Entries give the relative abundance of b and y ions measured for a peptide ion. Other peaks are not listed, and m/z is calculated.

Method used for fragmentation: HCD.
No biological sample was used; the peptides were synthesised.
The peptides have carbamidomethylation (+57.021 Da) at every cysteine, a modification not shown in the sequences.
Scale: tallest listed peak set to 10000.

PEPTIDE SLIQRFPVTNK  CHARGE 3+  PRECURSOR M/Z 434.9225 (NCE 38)
147.11 = 10000 (y1)
201.12 = 8921 (b2)
261.16 = 9473 (y2)
279.67 = 401 (y5++)
299.69 = 313 (b5++)
314.21 = 479 (b3)
362.20 = 8013 (y3)
421.75 = 375 (b7++)
461.27 = 1478 (y4)
495.28 = 2245 (y8++)
551.82 = 2500 (y9++)
558.32 = 3994 (y5)
598.37 = 2234 (b5)
705.39 = 836 (y6)
842.49 = 2671 (b7)
861.49 = 2307 (y7)
989.55 = 1877 (y8)

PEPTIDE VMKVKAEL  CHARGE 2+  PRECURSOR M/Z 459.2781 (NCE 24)
132.10 = 980 (y1)
231.12 = 2603 (b2)
261.14 = 111 (y2)
332.18 = 203 (y3)
344.22 = 3323 (y6++)
359.21 = 260 (b3)
393.73 = 1993 (b7++)
409.74 = 4521 (y7++)
458.28 = 659 (b4)
460.28 = 1033 (y4)
559.34 = 3157 (y5)
586.37 = 276 (b5)
657.41 = 482 (b6)
687.44 = 10000 (y6)
786.45 = 1030 (b7)
818.48 = 2351 (y7)

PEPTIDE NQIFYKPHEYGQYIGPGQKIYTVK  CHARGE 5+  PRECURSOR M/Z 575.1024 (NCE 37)
147.11 = 4961 (y1)
243.11 = 10000 (b2)
246.18 = 1957 (y2)
345.21 = 1028 (y9+++)
347.23 = 1340 (y3)
356.19 = 3606 (b3)
468.78 = 674 (y8++)
503.26 = 666 (b4)
510.29 = 1820 (y4)
517.31 = 3357 (y9++)
545.82 = 9497 (y10++)
579.29 = 786 (b9++)
602.36 = 1888 (y11++)
666.32 = 402 (b5)
683.89 = 295 (y12++)
689.33 = 998 (b11++)
751.47 = 1166 (y6)
753.36 = 1138 (b12++)
879.53 = 442 (y7)
891.44 = 544 (b14++)
936.55 = 1427 (y8)
1090.63 = 746 (y10)

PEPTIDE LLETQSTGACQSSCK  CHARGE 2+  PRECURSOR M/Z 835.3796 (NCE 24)
147.11 = 444 (y1)
227.18 = 4778 (b2)
307.14 = 1050 (y2)
356.22 = 2903 (b3)
394.18 = 1179 (y3)
457.27 = 2158 (b4)
481.21 = 2257 (y4)
585.32 = 1931 (b5)
609.27 = 885 (y5)
657.77 = 1835 (y12++)
722.30 = 3579 (y13++)
769.30 = 3711 (y6)
778.84 = 1418 (y14++)
840.33 = 1416 (y7)
897.36 = 6538 (y8)
998.40 = 3337 (y9)
1085.44 = 10000 (y10)
1213.49 = 2505 (y11)
1314.54 = 6118 (y12)
1443.58 = 2168 (y13)

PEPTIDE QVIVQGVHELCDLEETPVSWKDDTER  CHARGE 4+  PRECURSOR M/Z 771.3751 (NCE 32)
175.12 = 2783 (y1)
228.13 = 5806 (b2)
341.22 = 1890 (b3)
382.18 = 682 (y6++)
405.21 = 3259 (y3)
440.29 = 434 (b4)
475.22 = 858 (y7++)
518.74 = 3169 (y8++)
520.24 = 2512 (y4)
568.27 = 508 (y9++)
616.80 = 10000 (y10++)
635.26 = 3540 (y5)
660.63 = 257 (y16+++)
667.32 = 3792 (y11++)
689.84 = 395 (b12++)
731.84 = 1343 (y12++)
763.36 = 4373 (y6)
787.02 = 1913 (y19+++)
796.37 = 2236 (y13++)
839.05 = 1582 (y21+++)
852.91 = 1215 (y14++)
881.74 = 632 (y22+++)
910.42 = 1276 (y15++)
914.76 = 1674 (y23+++)
949.44 = 2473 (y7)
952.46 = 1831 (y24+++)
990.44 = 1161 (y16++)
1036.47 = 5308 (y8)
1046.98 = 1052 (y17++)
1111.50 = 912 (y18++)
1135.54 = 1077 (y9)
1180.03 = 1339 (y19++)
1232.59 = 7300 (y10)
1333.64 = 1075 (y11)
1462.68 = 501 (y12)

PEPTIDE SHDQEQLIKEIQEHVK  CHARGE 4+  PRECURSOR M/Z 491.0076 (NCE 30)
147.11 = 2450 (y1)
192.12 = 417 (y3++)
225.10 = 7764 (b2)
234.60 = 264 (b4++)
246.18 = 1709 (y2)
299.12 = 2432 (b5++)
340.13 = 2810 (b3)
363.15 = 1426 (b6++)
375.22 = 453 (y9+++)
377.22 = 463 (y6++)
383.24 = 2345 (y3)
412.92 = 847 (y10+++)
441.74 = 706 (y7++)
468.18 = 6665 (b4)
505.79 = 10000 (y8++)
512.28 = 3706 (y4)
562.33 = 7651 (y9++)
572.62 = 468 (b14+++)
579.64 = 330 (y14+++)
597.23 = 7246 (b5)
604.80 = 3276 (b10++)
618.87 = 9678 (y10++)
640.34 = 3230 (y5)
661.34 = 1041 (b11++)
682.90 = 2015 (y11++)
725.28 = 5083 (b6)
747.42 = 1237 (y12++)
753.43 = 2632 (y6)
838.37 = 2117 (b7)
882.47 = 5093 (y7)
951.45 = 1437 (b8)
1010.56 = 1991 (y8)

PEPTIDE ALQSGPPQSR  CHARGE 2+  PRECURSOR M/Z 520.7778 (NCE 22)
175.12 = 222 (y1)
185.13 = 2268 (b2)
262.15 = 631 (y2)
292.66 = 287 (y5++)
313.19 = 3484 (b3)
321.17 = 244 (y6++)
364.69 = 34 (y7++)
390.21 = 199 (y3)
400.22 = 1863 (b4)
428.72 = 10000 (y8++)
457.24 = 2048 (b5)
485.26 = 942 (y9++)
487.26 = 584 (y4)
554.29 = 121 (b6)
584.32 = 6147 (y5)
641.34 = 3799 (y6)
651.35 = 46 (b7)
728.37 = 6646 (y7)
779.40 = 146 (b8)
856.43 = 1622 (y8)
866.44 = 86 (b9)

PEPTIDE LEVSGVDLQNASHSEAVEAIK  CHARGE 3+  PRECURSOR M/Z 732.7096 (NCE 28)
147.11 = 728 (y1)
243.13 = 10000 (b2)
260.20 = 492 (y2)
331.23 = 651 (y3)
342.20 = 1200 (b3)
429.23 = 567 (b4)
460.28 = 580 (y4)
486.26 = 387 (b5)
559.34 = 155 (y5)
571.30 = 343 (y11++)
585.32 = 247 (b6)
628.32 = 326 (y12++)
630.38 = 150 (y6)
692.35 = 658 (y13++)
700.35 = 144 (b7)
748.89 = 1495 (y14++)
759.42 = 185 (y7)
806.40 = 3474 (y15++)
846.46 = 355 (y8)
855.94 = 916 (y16++)
884.45 = 4011 (y17++)
927.96 = 8462 (y18++)
941.49 = 397 (b9)
968.97 = 1298 (b19++)
977.50 = 7207 (y19++)
983.52 = 553 (y9)
1042.02 = 1194 (y20++)
1070.55 = 505 (y10)
1141.58 = 456 (y11)
1255.63 = 467 (y12)
1383.69 = 174 (y13)

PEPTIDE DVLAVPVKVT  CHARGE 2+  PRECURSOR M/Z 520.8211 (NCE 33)
120.07 = 1061 (y1)
215.10 = 9136 (b2)
219.13 = 399 (y2)
272.18 = 831 (y5++)
321.71 = 901 (y6++)
328.19 = 9048 (b3)
347.23 = 3706 (y3)
399.22 = 7300 (b4)
413.77 = 35 (y8++)
446.30 = 366 (y4)
498.29 = 625 (b5)
543.35 = 10000 (y5)
642.42 = 2412 (y6)
694.41 = 29 (b7)
713.46 = 1532 (y7)
822.51 = 20 (b8)
826.54 = 1095 (y8)
921.58 = 272 (b9)

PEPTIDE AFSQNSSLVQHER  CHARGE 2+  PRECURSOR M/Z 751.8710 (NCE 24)
175.12 = 1004 (y1)
219.11 = 1664 (b2)
304.16 = 1282 (y2)
306.14 = 613 (b3)
434.20 = 356 (b4)
441.22 = 2778 (y3)
535.27 = 569 (y9++)
548.25 = 760 (b5)
569.28 = 4480 (y4)
599.30 = 1582 (y10++)
635.28 = 558 (b6)
642.82 = 10000 (y11++)
668.35 = 2695 (y5)
716.35 = 1694 (y12++)
781.43 = 1641 (y6)
835.39 = 458 (b8)
868.46 = 2800 (y7)
934.46 = 623 (b9)
955.50 = 3208 (y8)
1062.52 = 284 (b10)
1069.54 = 3379 (y9)
1197.60 = 592 (y10)
1199.58 = 564 (b11)
1284.63 = 1433 (y11)
1328.62 = 687 (b12)

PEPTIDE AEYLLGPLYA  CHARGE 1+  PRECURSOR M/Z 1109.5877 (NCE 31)
201.09 = 2251 (b2)
253.12 = 5864 (y2)
364.15 = 10000 (b3)
463.26 = 5898 (y4)
477.23 = 4495 (b4)
520.28 = 3015 (y5)
744.39 = 1899 (b7)

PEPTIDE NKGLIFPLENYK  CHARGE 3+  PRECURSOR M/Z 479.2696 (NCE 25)
147.11 = 841 (y1)
243.15 = 465 (b2)
310.18 = 291 (y2)
337.21 = 345 (b6++)
382.20 = 9751 (y6++)
385.73 = 296 (b7++)
413.25 = 1482 (b4)
424.22 = 791 (y3)
455.74 = 1520 (y7++)
526.33 = 8833 (b5)
553.26 = 1948 (y4)
597.33 = 205 (y10++)
666.35 = 2395 (y5)
673.40 = 3887 (b6)
763.40 = 10000 (y6)
883.54 = 149 (b8)
910.47 = 456 (y7)

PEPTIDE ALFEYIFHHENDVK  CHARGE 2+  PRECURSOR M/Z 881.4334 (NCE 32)
147.11 = 5063 (y1)
185.13 = 4302 (b2)
246.18 = 6377 (y2)
332.20 = 3984 (b3)
461.24 = 6455 (b4)
475.25 = 2173 (y4)
604.29 = 1979 (y5)
651.32 = 1791 (y10++)
741.35 = 6914 (y6)
758.85 = 4915 (b12++)
789.37 = 4229 (y12++)
808.38 = 2556 (b13++)
878.41 = 5327 (y7)
1025.48 = 10000 (y8)
1138.56 = 4277 (y9)
1301.63 = 6025 (y10)
1516.69 = 1693 (b12)

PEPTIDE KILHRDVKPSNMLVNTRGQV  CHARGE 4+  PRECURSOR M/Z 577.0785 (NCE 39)
118.09 = 2321 (y1)
242.19 = 585 (b2)
246.14 = 209 (y2)
355.27 = 289 (b3)
431.77 = 224 (b7++)
459.27 = 784 (y4)
473.93 = 394 (b12+++)
560.32 = 1508 (y5)
644.88 = 1024 (b11++)
658.34 = 747 (y12++)
674.36 = 10000 (y6)
710.40 = 1484 (b12++)
763.46 = 597 (b6)
766.94 = 541 (b13++)
773.43 = 8511 (y7)
862.53 = 711 (b7)
886.51 = 1790 (y8)
990.62 = 921 (b8)